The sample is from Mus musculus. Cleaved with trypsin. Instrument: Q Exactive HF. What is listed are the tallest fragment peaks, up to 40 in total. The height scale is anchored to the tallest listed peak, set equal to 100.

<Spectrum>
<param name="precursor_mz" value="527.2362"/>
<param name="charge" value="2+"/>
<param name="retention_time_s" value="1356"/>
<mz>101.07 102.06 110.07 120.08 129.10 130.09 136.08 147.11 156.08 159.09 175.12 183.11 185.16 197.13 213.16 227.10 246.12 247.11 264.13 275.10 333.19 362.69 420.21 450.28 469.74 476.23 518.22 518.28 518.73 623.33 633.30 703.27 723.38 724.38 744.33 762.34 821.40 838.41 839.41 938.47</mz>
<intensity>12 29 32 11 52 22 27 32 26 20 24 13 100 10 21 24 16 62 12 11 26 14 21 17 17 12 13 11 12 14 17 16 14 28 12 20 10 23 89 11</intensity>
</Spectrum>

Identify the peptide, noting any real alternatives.
QYEDGQWK (prob. 0.99)

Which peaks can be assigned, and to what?
147.11 -> y1, 333.19 -> y2, 518.28 -> y4, 633.30 -> y5, 762.34 -> y6, 129.10 -> y1-H2O, 130.09 -> y1-NH3, 744.33 -> y6-H2O, 275.10 -> b2-NH3, 703.27 -> b6-H2O, 101.07 -> a1, 264.13 -> a2, 518.73 -> parent-NH3^2+, 102.06 -> imm. E, 136.08 -> imm. Y, 159.09 -> imm. W

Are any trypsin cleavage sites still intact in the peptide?
Zero.